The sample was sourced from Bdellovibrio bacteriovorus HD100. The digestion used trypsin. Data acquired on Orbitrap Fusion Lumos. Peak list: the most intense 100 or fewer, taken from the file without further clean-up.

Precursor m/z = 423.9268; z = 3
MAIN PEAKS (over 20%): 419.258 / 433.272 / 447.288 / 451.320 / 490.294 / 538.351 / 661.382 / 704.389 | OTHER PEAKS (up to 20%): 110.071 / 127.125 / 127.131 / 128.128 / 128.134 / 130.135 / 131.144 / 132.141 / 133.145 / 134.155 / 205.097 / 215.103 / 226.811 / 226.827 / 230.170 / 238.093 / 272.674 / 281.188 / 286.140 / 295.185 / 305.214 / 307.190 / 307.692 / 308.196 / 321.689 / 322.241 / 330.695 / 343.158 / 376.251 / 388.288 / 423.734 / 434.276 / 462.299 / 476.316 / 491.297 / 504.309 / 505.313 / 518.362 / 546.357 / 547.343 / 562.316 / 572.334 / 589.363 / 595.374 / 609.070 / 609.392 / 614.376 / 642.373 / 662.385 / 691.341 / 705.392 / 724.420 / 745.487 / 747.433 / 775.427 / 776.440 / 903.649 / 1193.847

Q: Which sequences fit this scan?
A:
* (tmtpro)-AAVDASK(tmtpro) (confidence 0.99)

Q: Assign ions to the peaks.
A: 451.320 [y1], 538.351 [y2], 609.392 [y3], 724.420 [y4], 376.251 [b1], 447.288 [b2], 546.357 [b3], 661.382 [b4], 518.362 [a3], 286.140 [int. AVD], 305.214 [cleaved tag], 127.125 [tag reporter], 127.131 [tag reporter], 128.128 [tag reporter], 128.134 [tag reporter], 130.135 [tag reporter], 131.144 [tag reporter], 132.141 [tag reporter], 133.145 [tag reporter], 134.155 [tag reporter], 662.385 [b4 isotope]

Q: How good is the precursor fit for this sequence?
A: The m/z calculates to 423.9268, so the error is 0.0 ppm.

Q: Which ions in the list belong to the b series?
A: b1, b2, b3 and b4.

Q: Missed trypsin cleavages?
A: No.

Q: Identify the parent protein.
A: Uncharacterized protein (Bd2697, Q6MJS2), residues 262 to 268.